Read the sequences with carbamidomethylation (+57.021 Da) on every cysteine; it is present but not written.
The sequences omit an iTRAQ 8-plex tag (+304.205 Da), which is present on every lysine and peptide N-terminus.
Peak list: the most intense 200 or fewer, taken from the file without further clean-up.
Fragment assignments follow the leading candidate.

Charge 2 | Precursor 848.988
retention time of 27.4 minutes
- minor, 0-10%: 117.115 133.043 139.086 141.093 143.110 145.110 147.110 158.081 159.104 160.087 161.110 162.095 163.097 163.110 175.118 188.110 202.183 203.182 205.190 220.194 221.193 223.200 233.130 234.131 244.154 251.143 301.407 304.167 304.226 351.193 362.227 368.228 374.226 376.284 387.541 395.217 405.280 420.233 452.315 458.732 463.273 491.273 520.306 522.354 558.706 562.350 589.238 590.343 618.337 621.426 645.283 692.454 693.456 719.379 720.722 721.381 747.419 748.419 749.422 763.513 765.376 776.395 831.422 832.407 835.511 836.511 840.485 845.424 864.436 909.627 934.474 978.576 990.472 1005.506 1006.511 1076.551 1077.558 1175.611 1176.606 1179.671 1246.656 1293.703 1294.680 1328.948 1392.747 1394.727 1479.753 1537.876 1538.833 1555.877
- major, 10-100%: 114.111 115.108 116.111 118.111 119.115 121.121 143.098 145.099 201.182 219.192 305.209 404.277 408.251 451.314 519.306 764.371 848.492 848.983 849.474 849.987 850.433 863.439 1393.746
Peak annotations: 114.111: tag reporter; 115.108: tag reporter; 116.111: tag reporter; 117.115: tag reporter; 118.111: tag reporter; 119.115: tag reporter; 121.121: tag reporter; 305.209: whole tag; 376.284: a1; 404.277: b1; 405.280: b1 iso1; 451.314: y1; 452.315: y1 iso1; 519.306: b2; 520.306: b2 iso1; 522.354: y2; 562.350: a3; 590.343: b3; 621.426: y3; 692.454: y4; 693.456: y4 iso1; 719.379: b4; 776.395: b5; 840.485: prec-NH3++; 845.424: b6-H2O; 848.983: prec++; 863.439: b6; 864.436: b6 iso1; 934.474: b7; 978.576: y8; 1005.506: b8; 1006.511: b8 iso1; 1076.551: b9; 1077.558: b9 iso1; 1175.611: b10; 1176.606: b10 iso1; 1246.656: b11; 1293.703: y11
Sequence: VDAEGSAAAVAK
P(correct): 0.99
Alternative assignments: -
Mods: only the fixed ones
Elemental formula: C59[13C]14H125N19[15N]2O24
Intensity explained: 51%
Neutral mass: 1695.961 Da
Stretches of unproven order: none

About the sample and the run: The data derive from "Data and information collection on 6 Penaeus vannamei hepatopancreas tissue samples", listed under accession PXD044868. organism=Penaeus vannamei. Recorded for this sample: material: hepatopancreas; treatment: white spot syndrome virus infection; time: 12 h post infection. Digested with trypsin. What were the spectra measured on? Q Exactive HF.